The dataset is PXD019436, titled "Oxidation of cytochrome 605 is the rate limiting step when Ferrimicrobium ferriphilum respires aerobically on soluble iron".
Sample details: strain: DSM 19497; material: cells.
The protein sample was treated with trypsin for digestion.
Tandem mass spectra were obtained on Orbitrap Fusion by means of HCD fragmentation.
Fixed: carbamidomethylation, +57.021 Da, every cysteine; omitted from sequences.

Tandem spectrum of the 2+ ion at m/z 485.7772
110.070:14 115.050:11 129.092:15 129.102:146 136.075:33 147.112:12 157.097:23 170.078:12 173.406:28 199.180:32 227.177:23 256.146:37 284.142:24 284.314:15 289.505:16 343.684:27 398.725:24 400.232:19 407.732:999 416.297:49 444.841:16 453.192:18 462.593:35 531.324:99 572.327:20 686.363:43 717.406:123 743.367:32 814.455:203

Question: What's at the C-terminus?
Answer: Lysine (K).

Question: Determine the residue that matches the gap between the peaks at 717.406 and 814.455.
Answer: The residue matching the gap of 97.049 is proline (P), residue mass 97.053.

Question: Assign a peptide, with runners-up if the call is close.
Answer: GVPWDLRK, probability 0.99

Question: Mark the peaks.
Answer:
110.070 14 ?
115.050 11 ?
129.092 15 ?
129.102 146 a2
136.075 33 ?
147.112 12 y1
157.097 23 b2
170.078 12 ?
173.406 28 ?
199.180 32 ?
227.177 23 ?
256.146 37 ?
284.142 24 ?
284.314 15 ?
289.505 16 ?
343.684 27 ?
398.725 24 y6-H2O^2
400.232 19 ?
407.732 999 y6^2
416.297 49 y3
444.841 16 ?
453.192 18 ?
462.593 35 ?
531.324 99 y4
572.327 20 ?
686.363 43 ?
717.406 123 y5
743.367 32 ?
814.455 203 y6

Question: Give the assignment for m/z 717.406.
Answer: The peak at m/z 717.406 is assigned to y5, which represents the last 5 residues (WDLRK), charge 1+.

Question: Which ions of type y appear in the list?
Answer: y1, y3, y4, y5 and y6.

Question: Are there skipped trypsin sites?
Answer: 1 missed, following R7.